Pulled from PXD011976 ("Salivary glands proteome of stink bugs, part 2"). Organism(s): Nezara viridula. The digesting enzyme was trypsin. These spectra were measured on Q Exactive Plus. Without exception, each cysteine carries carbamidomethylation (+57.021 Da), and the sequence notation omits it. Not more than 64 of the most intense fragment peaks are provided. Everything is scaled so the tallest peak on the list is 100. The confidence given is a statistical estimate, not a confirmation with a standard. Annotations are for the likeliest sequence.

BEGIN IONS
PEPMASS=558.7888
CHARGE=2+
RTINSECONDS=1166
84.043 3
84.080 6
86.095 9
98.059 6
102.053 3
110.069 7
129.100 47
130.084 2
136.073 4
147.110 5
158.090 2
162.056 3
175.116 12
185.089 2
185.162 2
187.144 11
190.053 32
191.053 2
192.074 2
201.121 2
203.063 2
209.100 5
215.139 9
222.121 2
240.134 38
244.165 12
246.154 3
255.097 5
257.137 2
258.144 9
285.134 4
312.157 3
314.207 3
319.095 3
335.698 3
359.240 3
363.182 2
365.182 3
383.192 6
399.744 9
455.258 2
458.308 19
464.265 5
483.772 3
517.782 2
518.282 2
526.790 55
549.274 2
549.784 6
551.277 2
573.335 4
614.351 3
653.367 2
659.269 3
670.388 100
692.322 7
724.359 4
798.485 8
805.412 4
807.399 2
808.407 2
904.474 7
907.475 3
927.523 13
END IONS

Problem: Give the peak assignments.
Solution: y1 175.116; y2 246.154; y3 359.240; y4 458.308; y5 573.335; y6 670.388; y6 2+ 335.698; y7 798.485; y7 2+ 399.744; y8 927.523; y8 2+ 464.265; b1 190.053; b2 319.095; b5 659.269; y1-NH3 158.090; y6-NH3 653.367; y8-H2O 2+ 455.258; b2-CH4SO 255.097; b3-CH4SO 383.192; a1 162.056; precursor-CH4SO 2+ 526.790; precursor-H2O 2+ 549.784; int(EK-H2O) 240.134; int(EK) 258.144; int(PDV) 312.157; immonium E-H2O 84.043; immonium K-NH3 84.080; immonium L/I 86.095; immonium E 102.053

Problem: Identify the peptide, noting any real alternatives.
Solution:
* (+42.01)-M(+15.99)EKPDVLAR 0.99

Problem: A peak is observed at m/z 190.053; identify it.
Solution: m/z 190.053 represents b1, namely the first residue (M), charge 1+.

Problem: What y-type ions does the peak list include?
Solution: y1, y2, y3, y4, y5, y6, y7 and y8.